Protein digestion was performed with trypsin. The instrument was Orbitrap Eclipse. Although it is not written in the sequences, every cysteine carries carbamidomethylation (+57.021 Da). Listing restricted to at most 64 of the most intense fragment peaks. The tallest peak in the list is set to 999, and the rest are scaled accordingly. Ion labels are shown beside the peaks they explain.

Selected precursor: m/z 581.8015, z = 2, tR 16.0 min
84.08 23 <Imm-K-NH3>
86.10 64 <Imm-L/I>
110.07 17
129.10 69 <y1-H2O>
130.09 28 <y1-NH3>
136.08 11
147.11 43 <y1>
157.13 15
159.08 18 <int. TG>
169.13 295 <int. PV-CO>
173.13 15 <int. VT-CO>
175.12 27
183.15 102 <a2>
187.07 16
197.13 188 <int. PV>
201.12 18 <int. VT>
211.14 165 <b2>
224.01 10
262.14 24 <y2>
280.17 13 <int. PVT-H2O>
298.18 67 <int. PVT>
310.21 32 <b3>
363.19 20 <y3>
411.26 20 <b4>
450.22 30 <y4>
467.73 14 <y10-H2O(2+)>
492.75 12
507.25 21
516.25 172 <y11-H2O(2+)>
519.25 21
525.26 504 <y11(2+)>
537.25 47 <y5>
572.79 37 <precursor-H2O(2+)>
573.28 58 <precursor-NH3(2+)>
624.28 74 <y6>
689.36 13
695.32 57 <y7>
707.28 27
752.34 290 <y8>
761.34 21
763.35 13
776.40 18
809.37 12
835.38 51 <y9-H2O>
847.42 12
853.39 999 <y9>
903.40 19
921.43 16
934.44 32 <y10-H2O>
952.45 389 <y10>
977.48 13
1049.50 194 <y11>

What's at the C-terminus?
Lysine, written K.

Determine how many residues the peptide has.
Residues: 12.

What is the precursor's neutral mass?
Multiplying (m/z − 1.00728) by 2 gives a neutral mass of 1161.588 Da.

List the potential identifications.
#1 IPVTGASSSTDK: 0.99